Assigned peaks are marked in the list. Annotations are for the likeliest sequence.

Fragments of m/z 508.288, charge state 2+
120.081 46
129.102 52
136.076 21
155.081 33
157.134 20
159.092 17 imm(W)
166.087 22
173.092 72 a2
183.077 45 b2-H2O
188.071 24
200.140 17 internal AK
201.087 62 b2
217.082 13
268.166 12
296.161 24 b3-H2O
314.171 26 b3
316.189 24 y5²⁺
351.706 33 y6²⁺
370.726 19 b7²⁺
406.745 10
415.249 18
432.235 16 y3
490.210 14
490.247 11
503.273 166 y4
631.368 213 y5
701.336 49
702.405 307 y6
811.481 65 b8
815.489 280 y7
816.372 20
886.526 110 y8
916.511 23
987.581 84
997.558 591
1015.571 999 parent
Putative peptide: EALAKARAW
How sure: 99%
Modified residues: none; Backbone bonds with an ion: 8 of 8; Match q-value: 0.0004; Precursor neutral mass: 1014.561 Da; Residues the ladder does not order: none

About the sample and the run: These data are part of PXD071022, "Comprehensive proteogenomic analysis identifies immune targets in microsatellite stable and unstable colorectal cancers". The sample was obtained from Homo sapiens. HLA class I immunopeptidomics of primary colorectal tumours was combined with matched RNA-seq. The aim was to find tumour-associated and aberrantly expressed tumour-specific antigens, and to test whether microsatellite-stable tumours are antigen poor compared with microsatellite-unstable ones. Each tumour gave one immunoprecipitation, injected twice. Sample conditions: material: primary tumor tissue (large intestine); clinical group: colorectal adenocarcinoma; extract: HLA class I peptides (W6/32 immunoprecipitation). No protease was added before measurement. The peptides were measured on Orbitrap Ascend.